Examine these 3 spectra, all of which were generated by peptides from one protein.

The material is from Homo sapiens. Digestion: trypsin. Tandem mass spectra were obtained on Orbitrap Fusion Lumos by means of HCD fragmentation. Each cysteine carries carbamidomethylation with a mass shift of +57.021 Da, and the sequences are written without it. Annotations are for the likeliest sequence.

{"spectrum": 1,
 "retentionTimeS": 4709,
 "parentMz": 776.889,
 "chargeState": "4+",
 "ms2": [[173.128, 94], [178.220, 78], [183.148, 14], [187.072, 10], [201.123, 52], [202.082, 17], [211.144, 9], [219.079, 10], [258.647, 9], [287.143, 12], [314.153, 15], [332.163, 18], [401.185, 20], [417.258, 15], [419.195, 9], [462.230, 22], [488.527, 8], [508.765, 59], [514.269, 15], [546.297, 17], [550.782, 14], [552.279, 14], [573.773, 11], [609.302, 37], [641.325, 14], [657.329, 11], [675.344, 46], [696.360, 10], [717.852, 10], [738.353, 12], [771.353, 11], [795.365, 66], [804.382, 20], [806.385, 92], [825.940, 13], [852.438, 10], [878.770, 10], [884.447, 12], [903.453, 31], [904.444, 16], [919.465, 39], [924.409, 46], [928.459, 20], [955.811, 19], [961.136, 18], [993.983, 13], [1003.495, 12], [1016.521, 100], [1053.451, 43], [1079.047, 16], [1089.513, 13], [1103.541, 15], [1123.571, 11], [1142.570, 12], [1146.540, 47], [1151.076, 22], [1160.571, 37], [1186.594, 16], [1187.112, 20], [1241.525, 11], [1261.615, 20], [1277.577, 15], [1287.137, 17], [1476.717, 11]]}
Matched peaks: y2 (417.26) | y3 (546.30) | y4 (675.34) | y5 (806.39) | y6 (919.47) | y7 (1016.52) | y7(2+) (508.77) | y8 (1103.54) | y8(2+) (552.28) | y9 (1160.57) | y10 (1261.62) | y17(2+) (993.98) | y19(2+) (1079.05) | y21(2+) (1151.08) | y22(2+) (1186.59) | y24(2+) (1287.14) | b2 (201.12) | b3 (332.16) | b4 (419.20) | b8 (804.38) | y4-18 (657.33) | y9-18 (1142.57) | y16-18(2+) (928.46) | b3-18 (314.15) | b4-18 (401.19) | b5-18 (514.27) | a2 (173.13) | int. PI-28 (183.15) | int. SN (202.08) | int. PI (211.14) | int. MS (219.08)
Proposed sequence: SLMSISNAGSGLLSHSSTLTGSPIMEEK[+114.0429]R [99%]
Probable second peptide in the scan: AFVHWYVGEGMEEGEFSEAR (3+), giving y4 (462.23) | y5 (609.30) | y7 (795.37) | b7 (903.45) | y8 (924.41) | y9 (1053.45) | b9 (1089.51) | b10 (1146.54) | b11 (1277.58)

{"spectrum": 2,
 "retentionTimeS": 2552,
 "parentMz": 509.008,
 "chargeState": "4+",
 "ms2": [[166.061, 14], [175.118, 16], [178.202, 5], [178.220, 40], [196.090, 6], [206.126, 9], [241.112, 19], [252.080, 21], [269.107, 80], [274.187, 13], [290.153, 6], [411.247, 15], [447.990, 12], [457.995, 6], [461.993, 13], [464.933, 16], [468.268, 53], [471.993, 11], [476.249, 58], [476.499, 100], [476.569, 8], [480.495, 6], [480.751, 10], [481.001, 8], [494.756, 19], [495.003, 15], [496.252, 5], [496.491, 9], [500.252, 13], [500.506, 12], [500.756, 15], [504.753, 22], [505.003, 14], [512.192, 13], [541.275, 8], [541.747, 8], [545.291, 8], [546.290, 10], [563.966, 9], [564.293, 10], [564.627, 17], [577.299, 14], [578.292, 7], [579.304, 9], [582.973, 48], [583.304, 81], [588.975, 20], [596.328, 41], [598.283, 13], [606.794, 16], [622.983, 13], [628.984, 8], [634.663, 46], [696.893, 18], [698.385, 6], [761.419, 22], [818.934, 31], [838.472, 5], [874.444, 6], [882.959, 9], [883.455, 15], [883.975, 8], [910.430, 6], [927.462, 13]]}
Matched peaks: y1 (175.12) | y2 (274.19) | y3 (411.25) | y3(2+) (206.13) | y4 (468.27) | y5 (596.33) | y6 (838.47) | y11(2+) (696.89) | y11(3+) (464.93) | y12(2+) (761.42) | y13(2+) (818.93) | y13(3+) (546.29) | y14(2+) (882.96) | y14(3+) (588.98) | y15(3+) (634.66) | y15(4+) (476.25) | b2 (269.11) | b4 (512.19) | b9(2+) (541.75) | b10(2+) (598.28) | y5-17 (579.30) | y5-17(2+) (290.15) | y14-17(2+) (874.44) | a2 (241.11) | precursor-17(4+) (504.75) | y15(4+)+i (476.50) | precursor-17(4+)+i (505.00) | y14(2+)+i (883.46)
Proposed sequence: MHQDEGLRDLK[+114.0429]QGHVR [99%]

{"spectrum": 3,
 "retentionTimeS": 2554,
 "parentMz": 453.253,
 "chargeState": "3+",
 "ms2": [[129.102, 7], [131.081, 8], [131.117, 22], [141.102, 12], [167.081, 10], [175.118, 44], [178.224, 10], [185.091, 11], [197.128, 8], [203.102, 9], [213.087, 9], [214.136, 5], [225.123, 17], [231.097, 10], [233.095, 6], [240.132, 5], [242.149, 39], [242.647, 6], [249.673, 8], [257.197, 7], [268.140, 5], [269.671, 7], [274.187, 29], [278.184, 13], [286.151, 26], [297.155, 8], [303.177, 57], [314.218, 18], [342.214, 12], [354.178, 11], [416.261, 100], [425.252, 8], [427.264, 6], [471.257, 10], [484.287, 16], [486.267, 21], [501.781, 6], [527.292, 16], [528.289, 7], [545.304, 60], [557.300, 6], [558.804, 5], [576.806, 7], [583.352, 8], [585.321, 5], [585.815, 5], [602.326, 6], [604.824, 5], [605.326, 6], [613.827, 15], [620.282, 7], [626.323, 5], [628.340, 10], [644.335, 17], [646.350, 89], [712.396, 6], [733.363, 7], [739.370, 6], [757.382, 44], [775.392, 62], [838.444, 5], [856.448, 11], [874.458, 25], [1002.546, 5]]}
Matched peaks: y1 (175.12) | y2 (303.18) | y3 (416.26) | y4 (545.30) | y5 (646.35) | y6 (775.39) | y7 (874.46) | y8(2+) (558.80) | b2 (242.15) | b3 (484.29) | b3(2+) (242.65) | b4 (583.35) | b5 (712.40) | b8(2+) (528.29) | y2-17 (286.15) | y4-18 (527.29) | y5-18 (628.34) | y6-18 (757.38) | y7-18 (856.45) | y9-18(2+) (613.83) | b2-17 (225.12) | int. ET-28 (203.10) | int. ET-18 (213.09) | int. ET (231.10) | int. K[+114.0429]V-28 (314.22) | int. K[+114.0429]V (342.21) | int. K[+114.0429]VE (471.26)
Proposed sequence: LQK[+114.0429]VETEIQR [99%]

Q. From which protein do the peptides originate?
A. Angiomotin (AMOT, Q4VCS5).

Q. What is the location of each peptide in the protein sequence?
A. MHQDEGLRDLKQGHVR (157-172), LQKVETEIQR (462-471), SLMSISNAGSGLLSHSSTLTGSPIMEEKR (787-815).

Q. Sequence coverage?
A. 5% coverage, from 55 of 1084 residues.